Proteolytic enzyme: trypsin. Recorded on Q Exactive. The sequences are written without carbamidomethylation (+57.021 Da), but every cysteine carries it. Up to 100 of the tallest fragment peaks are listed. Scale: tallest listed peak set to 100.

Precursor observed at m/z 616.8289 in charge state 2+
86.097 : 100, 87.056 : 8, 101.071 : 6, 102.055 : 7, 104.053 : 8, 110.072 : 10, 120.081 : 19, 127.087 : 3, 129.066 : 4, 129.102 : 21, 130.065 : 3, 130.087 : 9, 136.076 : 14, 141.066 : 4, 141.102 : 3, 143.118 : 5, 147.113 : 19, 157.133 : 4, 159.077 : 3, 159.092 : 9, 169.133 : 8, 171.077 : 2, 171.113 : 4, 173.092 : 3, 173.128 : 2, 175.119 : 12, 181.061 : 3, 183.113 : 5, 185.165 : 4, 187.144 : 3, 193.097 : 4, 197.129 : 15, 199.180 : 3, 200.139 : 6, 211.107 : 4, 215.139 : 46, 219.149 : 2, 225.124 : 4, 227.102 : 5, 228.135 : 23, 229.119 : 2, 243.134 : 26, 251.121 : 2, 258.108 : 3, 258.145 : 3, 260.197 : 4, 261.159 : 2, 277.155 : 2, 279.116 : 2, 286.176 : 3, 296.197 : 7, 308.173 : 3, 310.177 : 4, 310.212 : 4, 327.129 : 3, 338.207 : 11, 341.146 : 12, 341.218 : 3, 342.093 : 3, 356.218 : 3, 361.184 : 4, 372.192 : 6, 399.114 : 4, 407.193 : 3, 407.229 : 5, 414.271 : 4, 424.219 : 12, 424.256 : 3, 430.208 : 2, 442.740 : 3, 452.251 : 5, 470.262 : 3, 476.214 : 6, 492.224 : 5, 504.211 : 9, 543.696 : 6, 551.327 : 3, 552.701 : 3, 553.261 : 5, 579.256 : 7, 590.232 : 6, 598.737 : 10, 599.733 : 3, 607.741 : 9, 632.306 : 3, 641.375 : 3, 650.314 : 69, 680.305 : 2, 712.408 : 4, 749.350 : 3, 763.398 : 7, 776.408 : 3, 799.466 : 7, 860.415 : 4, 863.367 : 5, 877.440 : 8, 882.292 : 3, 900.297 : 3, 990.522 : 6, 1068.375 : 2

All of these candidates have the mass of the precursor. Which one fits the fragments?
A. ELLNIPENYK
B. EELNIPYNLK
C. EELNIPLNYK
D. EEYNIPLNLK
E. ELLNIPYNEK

Choice A, ELLNIPENYK. Matched b and y ions per candidate: 11 for A, 2 for B, 3 for C, 2 for D and 9 for E.

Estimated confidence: confident, 99%
Fragment assignments: immonium L/I = 86.097; immonium N = 87.056; a1 = 102.055; y1-H2O = 129.102; y1-NH3 = 130.087; immonium Y = 136.076; y1 = 147.113; internal LN-CO = 200.139; a2 = 215.139; b2-H2O = 225.124; internal PE = 227.102; internal LN = 228.135; b2 = 243.134; y2 = 310.177; b3-H2O = 338.207; internal PEN = 341.146; internal LLN = 341.218; b3 = 356.218; y3-NH3 = 407.193; y3 = 424.219; b4-H2O = 452.251; b4 = 470.262; internal PENY = 504.211; y4 = 553.261; y5-H2O = 632.306; y5 = 650.314; y6 = 763.398; y7-NH3 = 860.415; y7 = 877.440; y8 = 990.522